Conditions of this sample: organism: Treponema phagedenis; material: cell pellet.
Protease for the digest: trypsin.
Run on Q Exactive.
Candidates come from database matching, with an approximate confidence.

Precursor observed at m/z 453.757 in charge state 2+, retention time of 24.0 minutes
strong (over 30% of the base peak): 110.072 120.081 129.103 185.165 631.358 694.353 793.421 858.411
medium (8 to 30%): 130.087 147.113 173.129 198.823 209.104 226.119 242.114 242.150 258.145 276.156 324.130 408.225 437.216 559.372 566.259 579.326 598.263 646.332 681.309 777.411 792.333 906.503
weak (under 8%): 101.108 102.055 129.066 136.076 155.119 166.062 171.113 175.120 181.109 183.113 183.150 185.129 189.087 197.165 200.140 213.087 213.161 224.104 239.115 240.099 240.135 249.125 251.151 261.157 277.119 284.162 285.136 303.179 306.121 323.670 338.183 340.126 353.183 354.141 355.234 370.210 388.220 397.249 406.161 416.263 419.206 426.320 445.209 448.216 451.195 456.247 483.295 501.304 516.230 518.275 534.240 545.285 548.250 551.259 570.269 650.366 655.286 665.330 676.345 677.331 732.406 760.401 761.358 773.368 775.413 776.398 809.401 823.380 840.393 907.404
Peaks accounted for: 147.113 y1, 276.156 y2, 694.353 y5, 793.421 y6, 213.161 b2, 631.358 b5, 760.401 b6, 129.103 y1-H2O, 130.087 y1-NH3, 258.145 y2-H2O, 676.345 y5-H2O, 677.331 y5-NH3, 775.413 y6-H2O, 776.398 y6-NH3, 185.165 a2, 732.406 a6, 906.503 prec, 419.206 int(FRD), 518.275 int(VFRD), 548.250 int(FRDE), 101.108 imm. K, 102.055 imm. E, 120.081 imm. F
Top candidate: LVFRDEK
Estimated probability: 90%
Competing matches: none close
Modifications: none; Monoisotopic mass: 905.4971 Da; Share of listed intensity explained: 48%; Bonds covered: 4 of 6; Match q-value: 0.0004; From protein: Signal peptide peptidase SppA (sppA, A0A0B7GW95); Precursor neutral mass: 905.499 Da
Likely interfering peptide: KATSIPDTHFNK [z=3] - 200.140 b2, 261.157 y2, 388.220 b4, 408.225 y3, 501.304 b5, 545.285 y4, 646.332 y5, 761.358 y6, 858.411 y7